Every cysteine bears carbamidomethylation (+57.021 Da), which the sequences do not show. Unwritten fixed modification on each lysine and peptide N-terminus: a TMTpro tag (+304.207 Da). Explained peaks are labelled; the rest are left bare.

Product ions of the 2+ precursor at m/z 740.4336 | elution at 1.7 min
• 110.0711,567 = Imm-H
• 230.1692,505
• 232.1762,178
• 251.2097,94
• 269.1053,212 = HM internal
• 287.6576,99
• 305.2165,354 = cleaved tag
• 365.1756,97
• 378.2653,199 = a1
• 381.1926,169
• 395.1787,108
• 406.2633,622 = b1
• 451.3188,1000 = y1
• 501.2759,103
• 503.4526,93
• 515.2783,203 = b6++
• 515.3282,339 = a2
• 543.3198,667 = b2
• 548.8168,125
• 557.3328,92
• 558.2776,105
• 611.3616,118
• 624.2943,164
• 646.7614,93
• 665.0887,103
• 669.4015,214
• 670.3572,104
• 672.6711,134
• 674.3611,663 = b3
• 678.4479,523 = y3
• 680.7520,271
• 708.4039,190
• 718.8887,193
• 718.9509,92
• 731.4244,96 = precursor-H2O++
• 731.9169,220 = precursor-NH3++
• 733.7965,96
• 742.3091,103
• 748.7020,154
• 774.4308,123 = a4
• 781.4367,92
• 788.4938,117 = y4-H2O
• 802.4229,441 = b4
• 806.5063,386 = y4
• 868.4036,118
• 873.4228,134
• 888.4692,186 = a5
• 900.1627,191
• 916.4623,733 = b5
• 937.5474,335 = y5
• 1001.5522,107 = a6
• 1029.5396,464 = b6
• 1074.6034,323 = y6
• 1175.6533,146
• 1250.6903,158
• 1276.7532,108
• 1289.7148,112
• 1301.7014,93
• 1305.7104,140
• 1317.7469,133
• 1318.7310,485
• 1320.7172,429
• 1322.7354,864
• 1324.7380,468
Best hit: THMQNIK
Confidence: confident
Could also be: -
Elemental formula: C52[13C]14H112N14[15N]4O17S; Calculated mass: 1478.8525 Da; Precursor error: +0.1 ppm; Share of listed intensity explained: 54%; Protein match: Septin-9 (SEPTIN9, Q9UHD8); Position in protein: 543-549; Protein's organism: Homo sapiens; Measured neutral mass: 1478.853 Da

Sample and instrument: In terms of species, the sample is from Homo sapiens. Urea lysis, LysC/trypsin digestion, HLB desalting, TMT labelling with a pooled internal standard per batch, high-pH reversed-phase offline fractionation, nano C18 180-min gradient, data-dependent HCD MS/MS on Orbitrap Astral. Sample conditions: run type: fraction series; material: spinal cord tissue; extract: high-pH reversed-phase peptide fraction; fraction: 05. Enzyme: trypsin. Instrument and fragmentation method: Orbitrap Astral, HCD.